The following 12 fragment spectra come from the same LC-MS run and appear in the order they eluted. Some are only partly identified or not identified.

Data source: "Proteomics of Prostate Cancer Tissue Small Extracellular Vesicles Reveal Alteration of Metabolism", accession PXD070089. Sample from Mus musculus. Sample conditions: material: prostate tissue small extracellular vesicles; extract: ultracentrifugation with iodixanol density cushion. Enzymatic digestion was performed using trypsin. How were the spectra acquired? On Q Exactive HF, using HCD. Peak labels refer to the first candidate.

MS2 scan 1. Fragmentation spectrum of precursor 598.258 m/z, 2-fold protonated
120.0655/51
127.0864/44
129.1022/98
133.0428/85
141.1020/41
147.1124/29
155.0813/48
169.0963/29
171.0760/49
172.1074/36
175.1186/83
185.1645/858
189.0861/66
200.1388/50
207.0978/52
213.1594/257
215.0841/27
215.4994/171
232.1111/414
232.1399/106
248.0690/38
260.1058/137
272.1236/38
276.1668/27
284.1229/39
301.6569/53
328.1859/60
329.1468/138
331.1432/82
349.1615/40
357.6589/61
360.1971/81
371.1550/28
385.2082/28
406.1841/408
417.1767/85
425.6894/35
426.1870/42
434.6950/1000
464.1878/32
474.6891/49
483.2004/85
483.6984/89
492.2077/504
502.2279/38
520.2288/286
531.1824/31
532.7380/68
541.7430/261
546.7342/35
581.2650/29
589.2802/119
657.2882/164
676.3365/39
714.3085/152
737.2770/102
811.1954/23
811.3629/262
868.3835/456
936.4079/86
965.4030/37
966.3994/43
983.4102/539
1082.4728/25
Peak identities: y1 120.0655; a1 133.0428; y2-H2O 189.0861; y2 207.0978; a2 232.1111; b2 260.1058; int. PGE 284.1229; b3 331.1432; int. PGES 371.1550; int. PGESC(cam) 531.1824; y7 737.2770; y9 936.4079
Peptide matches:
1. C(cam)VAKPGESC(cam)ST [50%]
2. none of these [50%]

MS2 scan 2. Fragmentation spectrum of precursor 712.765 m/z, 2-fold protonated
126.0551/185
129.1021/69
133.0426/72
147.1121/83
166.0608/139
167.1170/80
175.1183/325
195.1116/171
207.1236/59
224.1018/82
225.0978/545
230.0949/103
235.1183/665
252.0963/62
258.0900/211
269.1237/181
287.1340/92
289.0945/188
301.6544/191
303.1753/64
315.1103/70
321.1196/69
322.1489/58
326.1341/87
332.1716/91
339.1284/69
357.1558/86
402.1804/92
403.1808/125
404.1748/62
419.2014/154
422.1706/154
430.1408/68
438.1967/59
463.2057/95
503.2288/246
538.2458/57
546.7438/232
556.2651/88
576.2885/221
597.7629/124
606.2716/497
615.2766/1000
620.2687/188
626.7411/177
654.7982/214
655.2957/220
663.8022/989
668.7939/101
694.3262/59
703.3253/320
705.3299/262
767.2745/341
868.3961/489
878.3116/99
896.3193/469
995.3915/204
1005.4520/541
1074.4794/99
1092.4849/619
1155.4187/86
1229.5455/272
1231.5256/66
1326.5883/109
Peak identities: y1-H2O 129.1021; imm. C(cam) 133.0426; y1 147.1121; b3-H2O 252.0963; y3 422.1706; b4 430.1408; y10(2+) 626.7411; y6 767.2745; y7-H2O 878.3116; y7 896.3193; y8 995.3915; y9 1155.4187
Peptide matches:
1. DGPC(cam)VEGC(cam)QC(cam)DK [90%]

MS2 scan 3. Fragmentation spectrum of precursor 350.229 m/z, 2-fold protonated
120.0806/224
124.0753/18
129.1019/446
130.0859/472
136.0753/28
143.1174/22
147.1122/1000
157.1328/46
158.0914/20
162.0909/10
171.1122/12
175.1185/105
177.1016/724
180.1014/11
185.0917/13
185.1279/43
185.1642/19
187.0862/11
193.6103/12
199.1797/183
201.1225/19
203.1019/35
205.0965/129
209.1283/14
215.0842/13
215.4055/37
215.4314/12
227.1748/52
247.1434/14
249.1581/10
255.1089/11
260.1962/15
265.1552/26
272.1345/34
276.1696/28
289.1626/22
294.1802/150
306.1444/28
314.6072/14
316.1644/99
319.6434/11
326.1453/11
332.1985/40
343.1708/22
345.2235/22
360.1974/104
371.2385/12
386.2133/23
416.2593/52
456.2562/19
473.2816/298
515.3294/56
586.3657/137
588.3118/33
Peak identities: a2 157.1328; y1-NH3 158.0914; y1 175.1185; b2 185.1279; y3 345.2235; y4 416.2593; y5 515.3294; y6 586.3657
Peptide matches:
1. LAVAAVR [85%]
2. none of these [15%]

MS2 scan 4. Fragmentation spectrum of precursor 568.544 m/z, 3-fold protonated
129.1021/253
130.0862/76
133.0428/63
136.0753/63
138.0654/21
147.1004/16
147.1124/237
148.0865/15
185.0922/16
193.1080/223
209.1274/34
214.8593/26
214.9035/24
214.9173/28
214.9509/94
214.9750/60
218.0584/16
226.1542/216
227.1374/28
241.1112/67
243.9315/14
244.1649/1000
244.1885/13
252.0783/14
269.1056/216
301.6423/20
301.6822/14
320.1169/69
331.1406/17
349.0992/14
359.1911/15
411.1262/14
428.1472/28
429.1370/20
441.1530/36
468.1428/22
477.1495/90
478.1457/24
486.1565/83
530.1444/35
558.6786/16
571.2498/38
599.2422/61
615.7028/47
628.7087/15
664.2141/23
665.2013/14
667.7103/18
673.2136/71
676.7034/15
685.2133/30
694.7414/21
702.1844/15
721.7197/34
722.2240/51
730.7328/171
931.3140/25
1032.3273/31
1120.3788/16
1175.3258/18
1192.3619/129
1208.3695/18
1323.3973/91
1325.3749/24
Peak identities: y1-H2O 129.1021; y1-NH3 130.0862; imm. C(cam) 133.0428; imm. Y 136.0753; y1 147.1124; int. C(cam)G 218.0584; y2-H2O 226.1542; y2-NH3 227.1374; a2 241.1112; y2 244.1649; b2 269.1056; int. C(cam)GL 331.1406; int. MC(cam)G 349.0992; y3 359.1911; b3-H2O 411.1262; b3 429.1370; b4-H2O 468.1428; b8(2+) 477.1495; b4 486.1565; int. D(na)YND 530.1444; b9(2+) 558.6786; a5 571.2498; b5 599.2422; b10(2+) 615.7028; b11-H2O(2+) 664.2141; b11(2+) 673.2136; b12-H2O(2+) 721.7197; b12-NH3(2+) 722.2240; b12(2+) 730.7328
Peptide matches:
1. HMC(cam)GLC(cam)GDYNDDPK with a sodium ion in place of a proton (+21.982 Da) (unlocalised) [90%]

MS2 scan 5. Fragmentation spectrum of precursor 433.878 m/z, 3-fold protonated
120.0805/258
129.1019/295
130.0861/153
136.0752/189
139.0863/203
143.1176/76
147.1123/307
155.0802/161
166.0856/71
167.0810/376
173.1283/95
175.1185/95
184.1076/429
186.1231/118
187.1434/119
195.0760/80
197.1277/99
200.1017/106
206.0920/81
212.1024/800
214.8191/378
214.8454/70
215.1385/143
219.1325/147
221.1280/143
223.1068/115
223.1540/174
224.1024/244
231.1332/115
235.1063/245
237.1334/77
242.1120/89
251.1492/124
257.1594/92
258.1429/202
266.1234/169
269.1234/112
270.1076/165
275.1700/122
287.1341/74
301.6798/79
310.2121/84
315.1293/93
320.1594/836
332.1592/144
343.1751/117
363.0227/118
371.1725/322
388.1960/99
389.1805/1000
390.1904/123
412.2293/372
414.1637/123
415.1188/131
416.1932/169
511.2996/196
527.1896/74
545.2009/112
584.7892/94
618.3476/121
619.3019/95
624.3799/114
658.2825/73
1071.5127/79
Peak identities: y1-H2O 129.1019; y1-NH3 130.0861; y1 147.1123; y2-H2O 257.1594; y2-NH3 258.1429; y2 275.1700; y3 412.2293; y4 511.2996; b5-H2O 527.1896; b5 545.2009; y10(2+) 584.7892; y5 624.3799; y9 1071.5127
Peptide matches:
1. MPD(cam)GSMLVHQK [65%]
2. none of these [35%]

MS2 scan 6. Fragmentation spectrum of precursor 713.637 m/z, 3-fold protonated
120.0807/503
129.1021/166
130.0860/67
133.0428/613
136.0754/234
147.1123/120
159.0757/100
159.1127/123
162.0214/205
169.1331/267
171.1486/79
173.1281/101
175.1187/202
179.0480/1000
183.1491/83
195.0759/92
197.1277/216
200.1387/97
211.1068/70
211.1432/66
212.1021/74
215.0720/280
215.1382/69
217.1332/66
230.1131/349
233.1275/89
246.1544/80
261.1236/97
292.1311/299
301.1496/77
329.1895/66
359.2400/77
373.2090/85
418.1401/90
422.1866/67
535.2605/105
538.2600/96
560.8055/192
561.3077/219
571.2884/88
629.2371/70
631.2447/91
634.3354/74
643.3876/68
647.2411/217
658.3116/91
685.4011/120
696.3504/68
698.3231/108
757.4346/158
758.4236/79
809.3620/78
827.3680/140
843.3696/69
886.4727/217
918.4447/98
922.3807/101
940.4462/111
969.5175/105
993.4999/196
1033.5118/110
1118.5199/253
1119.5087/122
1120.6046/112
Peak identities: imm. C(cam) 133.0428; imm. Y 136.0754; y1 179.0480; b2-H2O 212.1021; b2 230.1131; y2 292.1311; b3 301.1496; int. AGC(cam)E 418.1401; int. PVNSH 535.2605; b6-H2O 629.2371; y10-NH3(2+) 631.2447; b6 647.2411; int. PVNSHY 698.3231; b8-H2O 843.3696
Peptide matches:
1. TQAGC(cam)EITC(cam)PVNSHYELC(cam) [90%]

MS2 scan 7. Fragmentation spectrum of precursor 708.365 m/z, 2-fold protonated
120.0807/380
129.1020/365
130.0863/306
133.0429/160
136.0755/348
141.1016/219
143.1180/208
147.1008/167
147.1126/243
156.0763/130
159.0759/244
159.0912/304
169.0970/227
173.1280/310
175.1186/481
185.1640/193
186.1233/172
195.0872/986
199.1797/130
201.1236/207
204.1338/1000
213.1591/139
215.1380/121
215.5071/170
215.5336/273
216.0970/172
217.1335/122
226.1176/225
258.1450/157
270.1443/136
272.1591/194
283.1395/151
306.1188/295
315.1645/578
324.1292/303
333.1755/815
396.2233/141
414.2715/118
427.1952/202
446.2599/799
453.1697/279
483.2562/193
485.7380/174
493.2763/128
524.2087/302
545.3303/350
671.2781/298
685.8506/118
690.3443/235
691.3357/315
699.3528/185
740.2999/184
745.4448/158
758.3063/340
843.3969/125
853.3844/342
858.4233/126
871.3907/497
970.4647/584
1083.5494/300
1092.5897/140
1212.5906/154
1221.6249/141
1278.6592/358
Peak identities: imm. F 120.0807; y1-H2O 129.1020; y1-NH3 130.0863; y1 147.1126; int. SI-CO 173.1280; int. IV-CO 185.1640; b2 195.0872; int. SI 201.1236; int. IV 213.1591; b3-H2O 306.1188; y2-H2O 315.1645; b3 324.1292; y2 333.1755; b8-H2O(2+) 427.1952; y3 446.2599; b4 453.1697; b9(2+) 485.7380; b5 524.2087; y4 545.3303; b6 671.2781; prec-H2O(2+) 699.3528; b7-H2O 740.2999; y6 745.4448; b7 758.3063; a8 843.3969; b8-H2O 853.3844; b8 871.3907; b9 970.4647; b10 1083.5494; y9 1092.5897; y10 1221.6249; y11 1278.6592
Peptide matches:
1. HGEEAFSIVLE(cam)K [70%]
2. none of these [30%]

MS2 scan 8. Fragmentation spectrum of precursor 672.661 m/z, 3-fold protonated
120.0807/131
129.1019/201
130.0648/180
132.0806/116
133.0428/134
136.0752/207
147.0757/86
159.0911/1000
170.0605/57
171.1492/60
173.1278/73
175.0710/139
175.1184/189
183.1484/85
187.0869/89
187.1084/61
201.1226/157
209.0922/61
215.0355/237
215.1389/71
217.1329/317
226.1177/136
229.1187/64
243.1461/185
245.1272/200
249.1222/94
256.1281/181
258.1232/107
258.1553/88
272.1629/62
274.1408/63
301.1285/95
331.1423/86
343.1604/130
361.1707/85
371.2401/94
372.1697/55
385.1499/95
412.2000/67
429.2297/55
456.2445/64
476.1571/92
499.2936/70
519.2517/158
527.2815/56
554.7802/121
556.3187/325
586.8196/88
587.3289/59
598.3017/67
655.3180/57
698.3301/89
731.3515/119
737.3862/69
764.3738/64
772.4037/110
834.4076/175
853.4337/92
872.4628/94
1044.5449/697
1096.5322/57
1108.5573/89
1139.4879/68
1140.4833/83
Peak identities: imm. F 120.0807; y1-H2O 129.1019; imm. C(cam) 133.0428; a2 249.1222; b4-H2O 476.1571; y15(3+) 527.2815; y10(2+) 554.7802; y11(2+) 598.3017; y7 853.4337; y10 1108.5573
Peptide matches:
1. EFC(cam)GLITSPTGPLAAC(cam)H(cam)K [30%]
2. none of these [70%]

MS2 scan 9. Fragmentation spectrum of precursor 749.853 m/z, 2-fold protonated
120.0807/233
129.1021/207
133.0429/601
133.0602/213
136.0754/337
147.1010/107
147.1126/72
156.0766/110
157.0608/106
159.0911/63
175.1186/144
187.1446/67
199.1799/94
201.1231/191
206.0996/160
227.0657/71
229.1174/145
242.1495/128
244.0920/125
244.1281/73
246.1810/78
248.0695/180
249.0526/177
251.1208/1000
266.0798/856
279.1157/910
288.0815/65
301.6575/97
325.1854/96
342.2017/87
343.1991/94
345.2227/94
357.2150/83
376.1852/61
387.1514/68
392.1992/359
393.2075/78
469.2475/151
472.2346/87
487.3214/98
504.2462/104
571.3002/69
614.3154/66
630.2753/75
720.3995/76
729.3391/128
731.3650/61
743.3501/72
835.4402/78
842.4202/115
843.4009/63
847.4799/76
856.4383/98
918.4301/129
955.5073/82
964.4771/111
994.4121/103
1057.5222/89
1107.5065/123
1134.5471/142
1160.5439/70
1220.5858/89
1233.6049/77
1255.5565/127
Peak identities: imm. F 120.0807; imm. C(cam) 133.0429; int. ID-CO 201.1231; int. ID 229.1174; int. DK 244.1281; y2-H2O 248.0695; a2 251.1208; y2 266.0798; b2 279.1157; int. DGD 288.0815; int. IID 342.2017; int. DKV 343.1991; int. IDK 357.2150; int. VDGD 387.1514; b3 392.1992; b7 847.4799; y9 994.4121; b10 1134.5471; y11 1220.5858; b11 1233.6049
Peptide matches:
1. MFIIDKVDGDVC(cam)S [99%]

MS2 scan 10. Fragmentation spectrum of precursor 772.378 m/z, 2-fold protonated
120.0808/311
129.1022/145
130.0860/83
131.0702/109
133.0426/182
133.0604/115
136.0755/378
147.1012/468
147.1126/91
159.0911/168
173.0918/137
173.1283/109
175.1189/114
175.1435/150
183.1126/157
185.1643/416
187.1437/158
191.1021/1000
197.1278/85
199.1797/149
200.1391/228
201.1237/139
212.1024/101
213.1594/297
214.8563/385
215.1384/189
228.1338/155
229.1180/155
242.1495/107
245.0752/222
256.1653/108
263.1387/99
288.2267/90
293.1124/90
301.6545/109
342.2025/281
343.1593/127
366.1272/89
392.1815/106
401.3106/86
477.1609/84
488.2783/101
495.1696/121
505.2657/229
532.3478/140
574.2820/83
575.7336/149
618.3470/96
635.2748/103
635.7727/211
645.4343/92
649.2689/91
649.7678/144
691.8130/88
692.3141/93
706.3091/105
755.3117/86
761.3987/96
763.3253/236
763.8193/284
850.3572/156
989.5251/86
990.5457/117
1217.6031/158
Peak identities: imm. Y 136.0755; y2-H2O 173.0918; a2 185.1643; y2 191.1021; b2 213.1594; b3 342.2025; int. SYD 366.1272; int. VEY 392.1815; int. SYDE 495.1696; b4 505.2657; b5 618.3470
Peptide matches:
1. IVEYLQSYDEITA [70%]
2. none of these [30%]

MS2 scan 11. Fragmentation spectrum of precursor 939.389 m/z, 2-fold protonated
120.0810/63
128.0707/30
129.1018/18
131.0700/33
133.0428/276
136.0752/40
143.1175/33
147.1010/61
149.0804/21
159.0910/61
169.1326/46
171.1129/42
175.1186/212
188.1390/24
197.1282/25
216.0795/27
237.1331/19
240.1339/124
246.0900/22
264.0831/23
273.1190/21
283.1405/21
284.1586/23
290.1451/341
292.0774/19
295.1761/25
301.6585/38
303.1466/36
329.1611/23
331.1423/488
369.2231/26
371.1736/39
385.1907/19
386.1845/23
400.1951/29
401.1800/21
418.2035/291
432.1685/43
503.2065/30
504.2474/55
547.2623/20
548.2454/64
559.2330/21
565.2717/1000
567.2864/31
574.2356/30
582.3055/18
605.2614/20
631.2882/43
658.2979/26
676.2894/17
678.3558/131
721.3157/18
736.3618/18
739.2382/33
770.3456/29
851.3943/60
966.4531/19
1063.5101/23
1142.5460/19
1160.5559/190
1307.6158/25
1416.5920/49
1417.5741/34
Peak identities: imm. F 120.0810; imm. C(cam) 133.0428; a2 143.1175; int. PV-CO 169.1326; b2 171.1129; y1 175.1186; int. PV 197.1282; int. C(cam)M-CO 264.0831; y2-NH3 273.1190; int. PVS 284.1586; y2 290.1451; int. C(cam)M 292.0774; a3 303.1466; b3 331.1423; y3-H2O 400.1951; y3-NH3 401.1800; y3 418.2035; int. IFQD 504.2474; y4-H2O 547.2623; y4-NH3 548.2454; b5 559.2330; y4 565.2717; b6 658.2979; y5 678.3558; y12 1416.5920
Peptide matches:
1. GLC(cam)MPVSSC(cam)GC(triox)IFQDR [85%]
2. none of these [15%]

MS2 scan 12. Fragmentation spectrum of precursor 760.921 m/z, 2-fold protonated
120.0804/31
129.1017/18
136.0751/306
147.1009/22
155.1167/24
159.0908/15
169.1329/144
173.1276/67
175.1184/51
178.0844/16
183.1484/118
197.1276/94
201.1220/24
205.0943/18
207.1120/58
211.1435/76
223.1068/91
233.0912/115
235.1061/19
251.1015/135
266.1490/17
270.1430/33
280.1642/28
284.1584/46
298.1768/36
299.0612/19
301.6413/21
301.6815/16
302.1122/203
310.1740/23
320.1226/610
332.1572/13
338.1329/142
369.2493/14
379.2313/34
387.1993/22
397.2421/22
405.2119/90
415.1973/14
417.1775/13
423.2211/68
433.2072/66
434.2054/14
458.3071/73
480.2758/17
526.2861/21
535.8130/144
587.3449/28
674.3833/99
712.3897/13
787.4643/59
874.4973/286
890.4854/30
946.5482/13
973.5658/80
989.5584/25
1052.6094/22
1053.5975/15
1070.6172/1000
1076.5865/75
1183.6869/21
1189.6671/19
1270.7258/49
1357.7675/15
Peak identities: imm. Y 136.0751; int. PV-CO 169.1329; int. SL-CO 173.1276; y1 175.1184; int. LP-CO 183.1484; int. PV 197.1276; int. SL 201.1220; int. LP 211.1435; a2 223.1068; b2-H2O 233.0912; b2 251.1015; int. PVS-H2O 266.1490; int. SLP-H2O 280.1642; int. PVS 284.1584; int. SLP 298.1768; b3-H2O 320.1226; b3 338.1329; int. SLPV 397.2421; b4-H2O 433.2072; y4 458.3071; y10(2+) 535.8130; y5 587.3449; y6 674.3833; y7 787.4643; y8 874.4973; y9 973.5658; y10-H2O 1052.6094; y10-NH3 1053.5975; y10 1070.6172; y12 1270.7258; y13 1357.7675
Peptide matches:
1. YSSLPVSLSEGLLR [99%]